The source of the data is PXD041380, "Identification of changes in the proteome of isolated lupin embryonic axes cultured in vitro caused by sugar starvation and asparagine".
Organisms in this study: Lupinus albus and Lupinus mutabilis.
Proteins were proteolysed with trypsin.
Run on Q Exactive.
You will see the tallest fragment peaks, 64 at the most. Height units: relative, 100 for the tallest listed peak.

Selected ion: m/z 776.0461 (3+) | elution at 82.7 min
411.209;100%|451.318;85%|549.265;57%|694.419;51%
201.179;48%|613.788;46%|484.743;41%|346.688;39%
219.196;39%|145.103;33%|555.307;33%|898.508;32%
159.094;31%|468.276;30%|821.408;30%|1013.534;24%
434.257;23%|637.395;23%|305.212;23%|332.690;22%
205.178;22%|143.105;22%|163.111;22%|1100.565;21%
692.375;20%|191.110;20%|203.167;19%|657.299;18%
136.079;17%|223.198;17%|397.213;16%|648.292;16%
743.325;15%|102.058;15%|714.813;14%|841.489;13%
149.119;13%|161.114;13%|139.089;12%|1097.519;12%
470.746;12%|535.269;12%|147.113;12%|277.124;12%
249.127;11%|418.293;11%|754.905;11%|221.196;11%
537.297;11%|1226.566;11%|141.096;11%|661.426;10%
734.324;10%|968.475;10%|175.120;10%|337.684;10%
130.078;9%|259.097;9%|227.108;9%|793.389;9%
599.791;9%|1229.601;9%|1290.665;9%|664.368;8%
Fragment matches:
y(1): 451.318
y(2): 637.395
y(3): 694.419
y(4): 841.489
y(5): 898.508
y(6): 1013.534
y(7): 1100.565
y(8): 1229.601
b(1): 468.276
b(2): 555.307
b(3): 692.375
b(3)(2+): 346.688
b(4): 821.408
b(4)(2+): 411.209
b(5): 968.475
b(5)(2+): 484.743
b(6): 1097.519
b(6)(2+): 549.265
b(7): 1226.566
b(7)(2+): 613.788
b(8)(2+): 657.299
b(9)(2+): 714.813
b(10)(2+): 743.325
b(2)-18: 537.297
b(3)-18(2+): 337.684
b(8)-18(2+): 648.292
b(10)-18(2+): 734.324
a(3): 664.368
imm. W: 159.094
tag ion: 305.212
Candidate sequences:
- [iTRAQ8plex]-YSHEFEESN[Deamidated]GFGWK[iTRAQ8plex] (confident, 99%)
Monoisotopic mass: 2325.1163 Da; Matched intensity: 60%; Stretches of unproven order: none